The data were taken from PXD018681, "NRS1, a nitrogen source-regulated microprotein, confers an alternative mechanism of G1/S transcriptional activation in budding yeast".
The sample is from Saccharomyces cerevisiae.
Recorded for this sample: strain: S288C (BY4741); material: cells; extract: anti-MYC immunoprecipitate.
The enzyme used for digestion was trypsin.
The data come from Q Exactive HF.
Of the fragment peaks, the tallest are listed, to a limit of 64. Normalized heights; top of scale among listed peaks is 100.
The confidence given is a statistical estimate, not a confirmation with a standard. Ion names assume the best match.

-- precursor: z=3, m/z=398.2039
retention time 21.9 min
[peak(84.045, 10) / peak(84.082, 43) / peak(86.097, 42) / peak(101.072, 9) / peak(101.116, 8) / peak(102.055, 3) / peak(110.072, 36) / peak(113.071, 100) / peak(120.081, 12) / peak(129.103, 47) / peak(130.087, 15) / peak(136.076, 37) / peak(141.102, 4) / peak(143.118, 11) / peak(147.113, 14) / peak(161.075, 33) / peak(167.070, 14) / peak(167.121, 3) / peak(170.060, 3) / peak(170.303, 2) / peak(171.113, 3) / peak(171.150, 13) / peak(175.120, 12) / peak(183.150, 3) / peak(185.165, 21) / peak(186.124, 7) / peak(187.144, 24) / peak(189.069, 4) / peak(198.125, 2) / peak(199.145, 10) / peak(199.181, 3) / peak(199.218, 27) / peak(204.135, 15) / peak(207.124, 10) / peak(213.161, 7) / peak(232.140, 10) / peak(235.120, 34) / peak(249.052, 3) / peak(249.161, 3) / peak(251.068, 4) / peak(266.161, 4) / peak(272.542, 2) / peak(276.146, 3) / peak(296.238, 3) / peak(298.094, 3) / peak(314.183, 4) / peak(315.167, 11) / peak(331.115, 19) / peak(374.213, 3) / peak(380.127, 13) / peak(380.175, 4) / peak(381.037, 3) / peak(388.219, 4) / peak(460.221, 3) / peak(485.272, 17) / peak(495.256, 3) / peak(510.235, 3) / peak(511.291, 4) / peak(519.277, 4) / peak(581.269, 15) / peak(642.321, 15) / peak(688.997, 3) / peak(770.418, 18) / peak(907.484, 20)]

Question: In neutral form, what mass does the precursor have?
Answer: 1191.590 Da; that is (m/z − 1.00728) times 3.

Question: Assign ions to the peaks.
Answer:
y1+ +K	147.113
y2+ +G	204.135
y4+ +YQ	495.256
y5+ +F	642.321
y6+ +K	770.418
y7+ +H	907.484
b2+ +GM	189.069
b5++ +PHK	276.146
y1-H2O+	129.103
y1-NH3+	130.087
y2-H2O+	186.124
y3-H2O+	314.183
y3-NH3+	315.167
a2+	161.075
imm Q-NH3	84.045
imm K-NH3	84.082
imm Q	101.072
imm H	110.072
imm F	120.081
imm Y	136.076

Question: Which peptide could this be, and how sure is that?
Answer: GMPHKFYQGK [99%]

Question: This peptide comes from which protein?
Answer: Large ribosomal subunit protein eL21A (RPL21A, Q02753), residues 51 to 60; number of other genes with the same peptide: 1.

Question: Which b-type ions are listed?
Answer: b2 and b5.

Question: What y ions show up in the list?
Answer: y1, y2, y4, y5, y6 and y7.